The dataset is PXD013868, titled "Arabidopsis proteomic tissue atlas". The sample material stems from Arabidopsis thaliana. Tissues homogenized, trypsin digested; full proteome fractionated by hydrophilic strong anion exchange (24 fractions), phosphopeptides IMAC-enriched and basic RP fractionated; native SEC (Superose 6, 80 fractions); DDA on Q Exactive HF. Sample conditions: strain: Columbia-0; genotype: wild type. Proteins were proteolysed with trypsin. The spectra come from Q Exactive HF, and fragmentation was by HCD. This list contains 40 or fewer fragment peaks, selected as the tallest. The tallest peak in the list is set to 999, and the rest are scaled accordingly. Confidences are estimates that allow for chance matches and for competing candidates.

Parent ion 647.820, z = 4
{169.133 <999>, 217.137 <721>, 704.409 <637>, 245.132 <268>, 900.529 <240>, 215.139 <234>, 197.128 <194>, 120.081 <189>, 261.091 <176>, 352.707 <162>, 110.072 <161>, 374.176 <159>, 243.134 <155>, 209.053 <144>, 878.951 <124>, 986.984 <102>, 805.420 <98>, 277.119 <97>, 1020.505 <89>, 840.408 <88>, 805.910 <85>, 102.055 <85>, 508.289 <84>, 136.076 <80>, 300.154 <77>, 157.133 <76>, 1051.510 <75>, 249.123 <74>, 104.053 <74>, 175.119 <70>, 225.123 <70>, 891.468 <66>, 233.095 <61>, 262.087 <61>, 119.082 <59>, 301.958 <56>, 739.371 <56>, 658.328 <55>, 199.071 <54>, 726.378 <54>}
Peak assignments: 102.055 = Imm-E, 104.053 = Imm-M, 110.072 = Imm-H, 120.081 = Imm-F, 136.076 = Imm-Y, 169.133 = internal-PV-CO, 175.119 = y(1)+, 197.128 = internal-PV, 215.139 = internal-EL-CO, 217.137 = a(2)+, 225.123 = internal-EL-H2O, 233.095 = internal-ME-CO, 243.134 = internal-EL, 245.132 = b(2)+, 249.123 = internal-EF-CO, 261.091 = internal-ME, 277.119 = internal-EF, 352.707 = y(6)++, 374.176 = b(3)+, 508.289 = y(4)+, 658.328 = y(17)+++, 704.409 = y(6)+, 726.378 = y(12)++, 805.420 = y(14)++, 878.951 = y(15)++, 900.529 = y(8)+, 986.984 = y(17)++, 1051.510 = y(18)++
Peptide: LMELESEFSAHNYHPVPVVFSR (0.99)
Backbone bonds with an ion: 11 of 21
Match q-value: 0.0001
Order not shown by the fragments: L1-M2, S6-E7, S9-A10, H11-H14, P15-V16, P17-V18, V19-S21